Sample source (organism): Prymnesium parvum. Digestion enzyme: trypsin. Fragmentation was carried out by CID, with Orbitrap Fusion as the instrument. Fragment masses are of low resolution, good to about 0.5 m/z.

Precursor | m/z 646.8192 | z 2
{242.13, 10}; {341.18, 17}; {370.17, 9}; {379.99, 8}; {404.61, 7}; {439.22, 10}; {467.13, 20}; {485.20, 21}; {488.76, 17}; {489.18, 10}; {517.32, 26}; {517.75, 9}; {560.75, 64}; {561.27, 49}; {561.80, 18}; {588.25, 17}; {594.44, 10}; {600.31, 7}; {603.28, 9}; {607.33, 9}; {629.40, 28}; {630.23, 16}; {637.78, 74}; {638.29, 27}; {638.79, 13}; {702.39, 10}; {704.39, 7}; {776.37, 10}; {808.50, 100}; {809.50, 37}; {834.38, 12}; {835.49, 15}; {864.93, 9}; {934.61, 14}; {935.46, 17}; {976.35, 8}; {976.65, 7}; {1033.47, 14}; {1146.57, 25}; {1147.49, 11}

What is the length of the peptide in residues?
The peptide has 13 residues.

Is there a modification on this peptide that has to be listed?
Negative.

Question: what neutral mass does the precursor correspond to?
Result 1291.624 Da; calc: (m/z − 1.00728) × 2.

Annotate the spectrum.
242.13,b3-18
404.61,y7^2
467.13,b6-18
485.20,b6
488.76,y9^2
517.32,y4
560.75,y11^2
637.78,precursor-18^2
776.37,b9
808.50,y7
809.50,y7 iso1
976.35,y9
1033.47,b11 or y10
1146.57,b12
1147.49,b12 iso1

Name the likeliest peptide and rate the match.
GDSGPAPGHWAIK
Reliability: high, 99%
Close rivals: none found

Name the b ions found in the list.
b6, b9 and b12.

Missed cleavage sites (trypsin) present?
There are none.